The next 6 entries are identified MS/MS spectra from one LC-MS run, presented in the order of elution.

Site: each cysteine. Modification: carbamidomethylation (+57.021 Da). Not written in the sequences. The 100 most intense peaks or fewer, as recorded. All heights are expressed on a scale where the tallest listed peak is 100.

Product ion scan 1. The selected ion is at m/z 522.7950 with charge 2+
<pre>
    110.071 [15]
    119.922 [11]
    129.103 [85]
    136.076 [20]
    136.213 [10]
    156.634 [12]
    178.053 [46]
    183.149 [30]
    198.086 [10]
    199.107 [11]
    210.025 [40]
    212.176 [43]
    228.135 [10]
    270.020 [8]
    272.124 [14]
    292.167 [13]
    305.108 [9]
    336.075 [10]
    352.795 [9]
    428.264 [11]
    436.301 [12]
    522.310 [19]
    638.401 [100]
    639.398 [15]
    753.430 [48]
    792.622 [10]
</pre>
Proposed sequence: YKDPIVGPR
How sure: 90%
Other candidates: -
Assignments: 638.401 = y6, 753.430 = y7, 136.076 = imm(Y), 292.167 = b2, 428.264 = y4

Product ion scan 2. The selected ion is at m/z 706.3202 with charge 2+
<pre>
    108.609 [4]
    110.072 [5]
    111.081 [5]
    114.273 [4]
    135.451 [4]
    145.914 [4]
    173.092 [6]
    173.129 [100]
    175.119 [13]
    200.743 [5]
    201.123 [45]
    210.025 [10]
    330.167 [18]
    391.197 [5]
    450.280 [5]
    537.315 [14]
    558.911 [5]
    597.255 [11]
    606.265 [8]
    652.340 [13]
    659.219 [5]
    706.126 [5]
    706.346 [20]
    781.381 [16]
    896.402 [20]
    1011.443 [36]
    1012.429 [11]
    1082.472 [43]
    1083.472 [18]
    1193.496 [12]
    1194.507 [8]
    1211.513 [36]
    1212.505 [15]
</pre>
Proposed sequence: SLEADDEDSFKR
How sure: 99%
Other candidates: -
Assignments: 173.129 = a2, 201.123 = b2, 1082.472 = y9, 1011.443 = y8, 1211.513 = y10, 896.402 = y7, 1083.472 = y9 13C, 330.167 = b3, 781.381 = y6, 537.315 = y4, 652.340 = y5, 175.119 = y1, 1193.496 = y10-H2O, 597.255 = y10-H2O(2+), 1194.507 = y10-H2O 13C, 606.265 = y10(2+), 391.197 = y6(2+), 450.280 = y3

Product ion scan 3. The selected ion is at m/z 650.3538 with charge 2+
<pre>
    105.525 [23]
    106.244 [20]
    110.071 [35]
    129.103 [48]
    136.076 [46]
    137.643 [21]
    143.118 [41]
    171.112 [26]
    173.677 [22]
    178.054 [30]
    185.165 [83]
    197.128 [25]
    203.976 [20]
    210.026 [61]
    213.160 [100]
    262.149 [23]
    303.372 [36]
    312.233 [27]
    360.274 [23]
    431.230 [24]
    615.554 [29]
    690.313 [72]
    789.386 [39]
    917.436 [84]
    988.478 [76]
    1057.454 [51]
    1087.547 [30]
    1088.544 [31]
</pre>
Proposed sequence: LVVAGAVGSNEQR
How sure: 90%
Other candidates: -
Assignments: 213.160 = b2, 917.436 = y9, 185.165 = a2, 988.478 = y10, 690.313 = y6, 143.118 = internal VA-CO, 789.386 = y7, 1088.544 = y11 13C, 1087.547 = y11, 312.233 = b3, 171.112 = internal VA

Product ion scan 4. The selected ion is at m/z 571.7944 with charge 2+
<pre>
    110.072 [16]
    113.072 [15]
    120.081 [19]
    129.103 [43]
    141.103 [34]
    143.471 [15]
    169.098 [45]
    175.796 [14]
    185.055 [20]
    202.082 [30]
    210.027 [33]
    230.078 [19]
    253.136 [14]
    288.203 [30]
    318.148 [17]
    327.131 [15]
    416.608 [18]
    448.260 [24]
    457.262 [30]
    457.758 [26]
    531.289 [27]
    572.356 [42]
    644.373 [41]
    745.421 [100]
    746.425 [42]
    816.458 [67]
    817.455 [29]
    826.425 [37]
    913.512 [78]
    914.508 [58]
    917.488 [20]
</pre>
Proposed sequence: NDPATINELR
How sure: 99%
Other candidates: -
Assignments: 745.421 = y6, 913.512 = y8, 816.458 = y7, 914.508 = y8 13C, 169.098 = internal PA, 746.425 = y6 13C, 644.373 = y5, 141.103 = internal PA-CO, 457.262 = y8(2+), 288.203 = y2, 202.082 = a2, 817.455 = y7 13C, 531.289 = y4, 230.078 = b2, 327.131 = b3

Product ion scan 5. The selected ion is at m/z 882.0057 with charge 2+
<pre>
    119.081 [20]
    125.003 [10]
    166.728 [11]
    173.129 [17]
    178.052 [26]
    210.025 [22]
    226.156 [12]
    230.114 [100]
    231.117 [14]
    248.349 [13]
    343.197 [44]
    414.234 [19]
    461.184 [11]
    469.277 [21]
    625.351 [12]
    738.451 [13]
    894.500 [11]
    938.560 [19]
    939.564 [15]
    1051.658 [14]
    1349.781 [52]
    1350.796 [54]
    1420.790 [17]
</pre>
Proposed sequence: TQIAPNSITVLGVGPAPK
How sure: 90%
Other candidates: -
Assignments: 230.114 = b2, 1349.781 = y14, 343.197 = b3, 469.277 = y5, 938.560 = y10, 414.234 = b4, 939.564 = y10 13C, 1051.658 = y11, 231.117 = b2 13C, 738.451 = y8, 226.156 = y2-H2O

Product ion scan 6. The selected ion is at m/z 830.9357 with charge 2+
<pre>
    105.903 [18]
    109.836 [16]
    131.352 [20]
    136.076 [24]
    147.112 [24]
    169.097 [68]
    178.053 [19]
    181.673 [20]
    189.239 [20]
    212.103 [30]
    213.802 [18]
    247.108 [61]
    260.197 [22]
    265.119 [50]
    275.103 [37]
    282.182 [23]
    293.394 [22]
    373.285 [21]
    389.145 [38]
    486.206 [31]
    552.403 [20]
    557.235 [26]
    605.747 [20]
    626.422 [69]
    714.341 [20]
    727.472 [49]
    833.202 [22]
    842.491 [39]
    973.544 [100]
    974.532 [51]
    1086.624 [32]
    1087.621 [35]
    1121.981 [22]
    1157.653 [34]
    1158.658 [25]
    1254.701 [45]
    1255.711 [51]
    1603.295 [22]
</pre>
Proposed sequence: EYNPAIMDTPGVLLK
How sure: 99%
Other candidates: -
Assignments: 973.544 = y9, 626.422 = y6, 169.097 = internal PA, 1255.711 = y12 13C, 265.119 = a2, 727.472 = y7, 1254.701 = y12, 842.491 = y8, 389.145 = b3-H2O, 275.103 = b2-H2O, 1087.621 = y10 13C, 1157.653 = y11, 1086.624 = y10, 486.206 = b4-H2O, 212.103 = internal NP, 557.235 = b5-H2O, 1158.658 = y11 13C, 136.076 = imm(Y), 147.112 = y1, 282.182 = internal PAI, 260.197 = y2, 373.285 = y3

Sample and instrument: Proteins were subjected to digestion with trypsin. Spectra were acquired by HCD fragmentation; the instrument was Q Exactive.